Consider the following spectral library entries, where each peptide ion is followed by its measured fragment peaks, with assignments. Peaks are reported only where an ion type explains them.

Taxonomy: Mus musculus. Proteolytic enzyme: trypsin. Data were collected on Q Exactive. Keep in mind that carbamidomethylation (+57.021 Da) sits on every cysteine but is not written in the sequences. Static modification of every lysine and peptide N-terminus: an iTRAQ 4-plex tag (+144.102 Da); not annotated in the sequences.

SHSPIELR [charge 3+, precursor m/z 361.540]
110.071 26 immonium H
145.108 19 whole tag
158.093 40 y1-NH3
175.119 100 y1
183.149 37 int(PI-CO)
185.104 23 b2(2+)
211.144 11 int(PI)
215.139 20 int(IE-CO)
228.620 13 b3(2+)
232.140 9 b1
243.134 12 int(IE)
271.176 22 y2-NH3
288.203 78 y2
340.188 12 int(PIE)
369.201 14 b2
399.235 14 y3-H2O
417.245 53 y3
438.222 18 b3-H2O
530.330 49 y4
627.383 26 y5
How sure: 99%

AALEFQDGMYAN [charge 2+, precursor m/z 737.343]
104.053 14 immonium M
120.081 22 immonium F
133.061 35 y1
136.076 98 immonium Y
145.109 25 whole tag
187.072 18 y2-NH3
204.098 19 y2
207.113 16 int(YA-CO)
216.145 10 b1
235.108 15 int(YA)
244.092 7 int(QD)
287.184 24 b2
372.273 17 a3
400.268 44 b3
501.315 9 a4
529.311 100 b4
648.383 7 a5
676.379 34 b5
804.438 16 b6
919.466 21 b7
976.487 71 b8
1107.529 8 b9
How sure: 99%

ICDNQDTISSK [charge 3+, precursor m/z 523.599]
145.108 12 whole tag
258.193 6 b1
291.215 27 y1
378.247 29 y2
418.225 15 b2
447.269 5 y3-H2O
465.279 100 y3
533.251 25 b3
578.364 20 y4
647.295 23 b4
679.411 9 y5
775.353 11 b5
794.439 4 y6
873.354 5 b6-NH3
890.381 19 b6
973.417 13 b7-H2O
991.428 5 b7
How sure: 99%